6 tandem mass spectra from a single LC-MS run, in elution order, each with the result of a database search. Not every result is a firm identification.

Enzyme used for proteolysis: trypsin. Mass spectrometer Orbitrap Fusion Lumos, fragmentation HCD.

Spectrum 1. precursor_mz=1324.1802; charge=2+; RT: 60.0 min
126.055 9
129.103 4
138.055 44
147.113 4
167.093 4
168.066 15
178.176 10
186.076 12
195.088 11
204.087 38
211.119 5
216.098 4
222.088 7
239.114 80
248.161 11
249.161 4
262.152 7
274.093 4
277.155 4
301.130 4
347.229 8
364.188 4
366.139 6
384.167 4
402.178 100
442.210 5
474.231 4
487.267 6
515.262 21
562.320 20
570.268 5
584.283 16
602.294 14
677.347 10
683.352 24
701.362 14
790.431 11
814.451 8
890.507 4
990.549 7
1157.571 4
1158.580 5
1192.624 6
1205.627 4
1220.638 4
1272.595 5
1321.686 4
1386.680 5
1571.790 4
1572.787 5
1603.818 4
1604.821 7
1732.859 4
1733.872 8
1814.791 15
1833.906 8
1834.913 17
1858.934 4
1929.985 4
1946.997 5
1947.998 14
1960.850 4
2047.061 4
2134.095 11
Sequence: THYISVLTEN(-nh3)GKTTETVLDSQVTK (prob. 0.45)
Peaks accounted for: 129.103 [y1-H2O] | 147.113 [y1] | 211.119 [a2] | 216.098 [internal SQ] | 239.114 [b2] | 248.161 [y2] | 249.161 [internal YI-CO] | 277.155 [internal YI] | 301.130 [internal HY] | 347.229 [y3] | 364.188 [internal YIS] | 384.167 [b3-H2O] | 402.178 [b3] | 487.267 [a4] | 515.262 [b4] | 562.320 [y5] | 584.283 [b5-H2O] | 602.294 [b5] | 677.347 [y6] | 683.352 [b6-H2O] | 701.362 [b6] | 790.431 [y7] | 814.451 [b7] | 990.549 [y9] | 1220.638 [y11] | 1321.686 [y12] | 1603.818 [y15] | 1604.821 [y15 M+1] | 1732.859 [y16] | 1733.872 [y16 M+1] | 1833.906 [y17] | 1834.913 [y17 M+1] | 1946.997 [y18]

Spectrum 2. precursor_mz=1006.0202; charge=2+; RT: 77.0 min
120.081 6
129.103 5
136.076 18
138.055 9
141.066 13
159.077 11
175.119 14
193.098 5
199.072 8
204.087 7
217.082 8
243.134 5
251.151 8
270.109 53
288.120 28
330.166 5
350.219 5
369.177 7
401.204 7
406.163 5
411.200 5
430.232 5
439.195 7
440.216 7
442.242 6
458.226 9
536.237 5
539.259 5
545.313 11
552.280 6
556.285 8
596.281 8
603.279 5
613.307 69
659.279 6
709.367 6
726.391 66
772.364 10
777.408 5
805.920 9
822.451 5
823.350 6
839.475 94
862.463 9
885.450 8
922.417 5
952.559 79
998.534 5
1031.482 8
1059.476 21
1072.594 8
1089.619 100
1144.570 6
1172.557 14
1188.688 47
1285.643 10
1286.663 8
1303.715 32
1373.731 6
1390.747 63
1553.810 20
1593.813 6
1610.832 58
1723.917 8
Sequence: ASELGYSDVHLLLGND(-h2o)GLR (prob. 0.85)
Calculated monoisotopic mass: 2010.0171 Da
Matched intensity: 91%
Residues whose order the peaks leave open: A1-S2, D16-L18
Peaks accounted for: 136.076 [Imm-Y] | 141.066 [b2-H2O] | 159.077 [b2] | 175.119 [y1] | 199.072 [internal SE-H2O] | 217.082 [internal SE] | 243.134 [internal EL] | 251.151 [internal HL] | 270.109 [b3-H2O] | 288.120 [b3] | 330.166 [internal SEL] | 350.219 [internal VHL] | 401.204 [b4] | 430.232 [a5] | 439.195 [internal SDVH] | 440.216 [b5-H2O] | 442.242 [y4] | 458.226 [b5] | 539.259 [y5-NH3] | 545.313 [y10 2+] | 556.285 [y5] | 596.281 [y6-NH3] | 603.279 [b6-H2O] | 613.307 [y6] | 709.367 [y7-NH3] | 726.391 [y7] | 777.408 [y14 2+] | 805.920 [y15 2+] | 822.451 [y8-NH3] | 823.350 [b8] | 839.475 [y8] | 862.463 [y16 2+] | 922.417 [b9] | 952.559 [y9] | 1031.482 [a10] | 1059.476 [b10] | 1072.594 [y10-NH3] | 1089.619 [y10] | 1144.570 [a11] | 1172.557 [b11] | 1188.688 [y11] | 1285.643 [b12] | 1303.715 [y12] | 1373.731 [y13-NH3] | 1390.747 [y13] | 1553.810 [y14] | 1593.813 [y15-NH3] | 1610.832 [y15] | 1723.917 [y16]

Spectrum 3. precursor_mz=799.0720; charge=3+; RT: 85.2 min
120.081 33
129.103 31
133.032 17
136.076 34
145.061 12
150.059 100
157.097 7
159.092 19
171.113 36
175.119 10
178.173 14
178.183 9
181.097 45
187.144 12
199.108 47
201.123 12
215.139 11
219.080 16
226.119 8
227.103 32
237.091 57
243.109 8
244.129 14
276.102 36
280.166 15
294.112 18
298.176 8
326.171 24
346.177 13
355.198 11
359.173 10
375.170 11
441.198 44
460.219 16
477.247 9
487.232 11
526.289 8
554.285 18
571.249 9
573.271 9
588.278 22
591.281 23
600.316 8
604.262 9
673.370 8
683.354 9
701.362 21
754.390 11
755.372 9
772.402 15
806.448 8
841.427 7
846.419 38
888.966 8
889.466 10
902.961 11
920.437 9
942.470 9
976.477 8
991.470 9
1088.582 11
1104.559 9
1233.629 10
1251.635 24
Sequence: TPFNQLASTKYPEVDLPTVGSM (prob. 0.99)
Calculated monoisotopic mass: 2394.1777 Da
Matched intensity: 85%
Residues whose order the peaks leave open: T1-P2, S8-K10, P12-D15, P17-V19
Peaks accounted for: 120.081 [Imm-F] | 129.103 [internal VG-CO] | 136.076 [Imm-Y] | 145.061 [internal GS] | 150.059 [y1] | 157.097 [internal VG] | 171.113 [a2] | 181.097 [b2-H2O] | 199.108 [b2] | 201.123 [internal TV] | 219.080 [y2-H2O] | 226.119 [internal VGS-H2O] | 227.103 [internal PE] | 237.091 [y2] | 243.109 [internal NQ] | 244.129 [internal VGS] | 276.102 [y3-H2O] | 280.166 [internal PTV-H2O] | 294.112 [y3] | 298.176 [internal PTV] | 326.171 [internal PEV] | 346.177 [b3] | 355.198 [internal PTVG] | 359.173 [internal PFN] | 375.170 [y4-H2O] | 441.198 [internal PEVD] | 460.219 [b4] | 487.232 [internal PFNQ] | 554.285 [internal PEVDL] | 571.249 [b5-NH3] | 573.271 [y6-H2O] | 588.278 [b5] | 591.281 [y6] | 600.316 [internal PFNQL] | 673.370 [a6] | 683.354 [b6-H2O] | 701.362 [b6] | 754.390 [b7-H2O] | 755.372 [b7-NH3] | 772.402 [b7] | 841.427 [b8-H2O] | 846.419 [b15 2+] | 902.961 [b16 2+] | 942.470 [b9-H2O] | 1088.582 [b10] | 1233.629 [b11-H2O] | 1251.635 [b11]

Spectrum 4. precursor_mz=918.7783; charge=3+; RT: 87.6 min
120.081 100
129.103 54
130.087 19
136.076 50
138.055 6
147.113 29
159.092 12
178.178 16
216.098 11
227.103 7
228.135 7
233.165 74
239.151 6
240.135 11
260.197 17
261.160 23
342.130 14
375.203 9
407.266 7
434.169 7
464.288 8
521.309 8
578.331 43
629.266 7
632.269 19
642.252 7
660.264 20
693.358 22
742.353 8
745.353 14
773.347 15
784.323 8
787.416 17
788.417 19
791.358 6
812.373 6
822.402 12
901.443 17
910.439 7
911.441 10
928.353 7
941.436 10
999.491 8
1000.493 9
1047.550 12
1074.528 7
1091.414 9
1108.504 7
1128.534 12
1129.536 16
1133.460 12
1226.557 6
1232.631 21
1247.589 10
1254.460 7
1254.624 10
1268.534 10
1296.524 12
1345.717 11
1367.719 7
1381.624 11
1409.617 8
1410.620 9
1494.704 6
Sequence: FLNTNGDWYYILGQKPEDGGGFLK and a sodium ion in place of a proton (+21.982 Da), position not fixed by the fragments (prob. 0.90)
Peaks accounted for: 120.081 [Imm-F] | 129.103 [y1-H2O] | 130.087 [y1-NH3] | 136.076 [Imm-Y] | 147.113 [y1] | 159.092 [Imm-W] | 216.098 [internal NT] | 227.103 [internal PE] | 228.135 [internal LN] | 233.165 [a2] | 260.197 [y2] | 261.160 [b2] | 342.130 [internal PED] | 375.203 [b3] | 407.266 [y3] | 464.288 [y4] | 521.309 [y5] | 578.331 [y6] | 693.358 [y7] | 784.323 [b7] | 822.402 [y8] | 901.443 [y9-H2O] | 1047.550 [y10] | 1108.504 [b19-H2O 2+] | 1133.460 [b9] | 1232.631 [y12] | 1247.589 [y22 2+] | 1268.534 [a10] | 1296.524 [b10] | 1345.717 [y13] | 1381.624 [a11] | 1409.617 [b11] | 1410.620 [b11 M+1]

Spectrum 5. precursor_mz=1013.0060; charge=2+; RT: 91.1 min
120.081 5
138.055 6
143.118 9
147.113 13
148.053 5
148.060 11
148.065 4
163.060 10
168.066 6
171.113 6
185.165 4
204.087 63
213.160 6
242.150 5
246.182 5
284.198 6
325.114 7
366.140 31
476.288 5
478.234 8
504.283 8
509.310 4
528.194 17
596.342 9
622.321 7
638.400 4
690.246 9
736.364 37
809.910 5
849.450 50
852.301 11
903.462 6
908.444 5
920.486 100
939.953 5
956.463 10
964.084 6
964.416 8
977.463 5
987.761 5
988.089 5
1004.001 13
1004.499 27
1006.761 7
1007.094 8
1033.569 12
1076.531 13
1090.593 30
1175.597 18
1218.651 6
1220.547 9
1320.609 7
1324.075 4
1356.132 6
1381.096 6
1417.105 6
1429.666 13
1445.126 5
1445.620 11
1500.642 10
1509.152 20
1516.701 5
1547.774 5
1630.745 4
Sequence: IPAINSPGHMDAMLVAMEK (prob. 0.85)
Calculated monoisotopic mass: 2023.9893 Da
Matched intensity: 16%
Residues whose order the peaks leave open: P2-I4, P7-V15, M17-E18
Peaks accounted for: 147.113 [y1] | 478.234 [y4] | 509.310 [b5] | 596.342 [b6] | 809.910 [b16 2+] | 939.953 [b18 2+] | 956.463 [y18 2+] | 1004.001 [prec-H2O 2+] | 1004.499 [prec-NH3 2+] | 1429.666 [y13] | 1516.701 [y14] | 1547.774 [b15] | 1630.745 [y15]

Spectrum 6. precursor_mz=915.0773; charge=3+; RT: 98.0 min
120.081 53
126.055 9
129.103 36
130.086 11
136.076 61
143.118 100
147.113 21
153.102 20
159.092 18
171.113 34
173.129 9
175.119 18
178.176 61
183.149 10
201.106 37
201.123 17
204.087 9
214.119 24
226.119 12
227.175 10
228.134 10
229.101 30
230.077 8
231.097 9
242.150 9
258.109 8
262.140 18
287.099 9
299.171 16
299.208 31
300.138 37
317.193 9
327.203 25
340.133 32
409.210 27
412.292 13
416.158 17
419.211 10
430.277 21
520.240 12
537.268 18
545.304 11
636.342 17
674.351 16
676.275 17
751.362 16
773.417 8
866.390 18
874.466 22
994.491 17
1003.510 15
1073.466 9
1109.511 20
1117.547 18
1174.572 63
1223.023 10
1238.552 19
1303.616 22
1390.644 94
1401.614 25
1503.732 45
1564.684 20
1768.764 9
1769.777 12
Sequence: GLQPMAFNDGFYYEDKDDVQFDK as its M+1 isotope (prob. 0.60) or GLQPMAFN(deam)DGFYYEDKDDVQFDK (prob. 0.30)
Peaks accounted for for the first candidate: 120.081 [Imm-F] | 129.103 [y1-H2O] | 130.086 [y1-NH3] | 136.076 [Imm-Y] | 143.118 [a2] | 147.113 [y1] | 153.102 [b2-H2O] | 171.113 [b2] | 262.140 [y2] | 287.099 [internal NDG] | 299.171 [b3] | 300.138 [internal PMA] | 409.210 [y3] | 520.240 [y4-NH3] | 537.268 [y4] | 636.342 [y5] | 676.275 [internal PMAFND] | 751.362 [y6] | 866.390 [y7] | 994.491 [y8] | 1109.511 [y9] | 1238.552 [y10] | 1401.614 [y11] | 1564.684 [y12] | 1768.764 [y14] | 1769.777 [y14 M+1]